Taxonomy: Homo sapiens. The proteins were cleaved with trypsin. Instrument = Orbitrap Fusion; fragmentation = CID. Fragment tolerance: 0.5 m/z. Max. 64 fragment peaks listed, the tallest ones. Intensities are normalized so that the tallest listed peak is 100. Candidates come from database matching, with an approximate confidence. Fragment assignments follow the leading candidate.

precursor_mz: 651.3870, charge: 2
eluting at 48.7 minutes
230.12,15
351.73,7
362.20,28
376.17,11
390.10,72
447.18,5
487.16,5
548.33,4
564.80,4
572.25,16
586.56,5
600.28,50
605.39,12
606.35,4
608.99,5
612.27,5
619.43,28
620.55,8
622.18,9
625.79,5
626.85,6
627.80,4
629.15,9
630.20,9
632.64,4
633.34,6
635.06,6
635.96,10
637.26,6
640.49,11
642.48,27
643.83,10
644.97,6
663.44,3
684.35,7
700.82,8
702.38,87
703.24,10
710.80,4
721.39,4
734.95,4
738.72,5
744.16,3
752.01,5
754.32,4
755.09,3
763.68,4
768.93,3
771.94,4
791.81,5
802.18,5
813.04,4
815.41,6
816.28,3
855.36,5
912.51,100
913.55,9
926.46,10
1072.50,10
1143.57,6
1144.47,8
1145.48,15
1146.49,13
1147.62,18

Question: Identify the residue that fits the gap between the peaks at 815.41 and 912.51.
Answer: Spacing 97.10 -> proline (P), residue mass 97.05.

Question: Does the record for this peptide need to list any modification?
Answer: Yes. Reportable: a TMT 6/10/11-plex tag on the N-terminus, carbamidomethylation on C1 and a TMT 6/10/11-plex tag on K8.

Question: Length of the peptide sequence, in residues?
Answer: The peptide has 8 residues.

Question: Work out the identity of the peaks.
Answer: y1 +K(+229.16) = 376.17, y2 +A = 447.18, y3 +T = 548.33, y4 +G = 605.39, y5 +P = 702.38, y5++ = 351.73, y6 +L = 815.41, y7 +P = 912.51, b1 +(+229.16)-C(+57.02) = 390.10, b2 +P = 487.16, b3 +L = 600.28, b5 +PG = 754.32, b6 +T = 855.36, b7 +A = 926.46, y5-H2O = 684.35, a1 = 362.20, a3 = 572.25, p-H2O++ = 642.48, y4 isotope = 606.35, y5 isotope = 703.24, y6 isotope = 816.28, y7 isotope = 913.55

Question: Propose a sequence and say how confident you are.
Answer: (+229.16)-C(+57.02)PLPGTAK(+229.16) [near certain]

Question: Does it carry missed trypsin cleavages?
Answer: None.

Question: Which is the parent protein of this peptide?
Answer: Isoform 3 of Latent-transforming growth factor beta-binding protein 1 (LTBP1, Q14766-3), residues 391 to 398.

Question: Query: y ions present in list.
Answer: y1, y2, y3, y4, y5, y6 and y7.

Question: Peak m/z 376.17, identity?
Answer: m/z 376.17 is due to y1, that is, the last residue (K), charge 1+.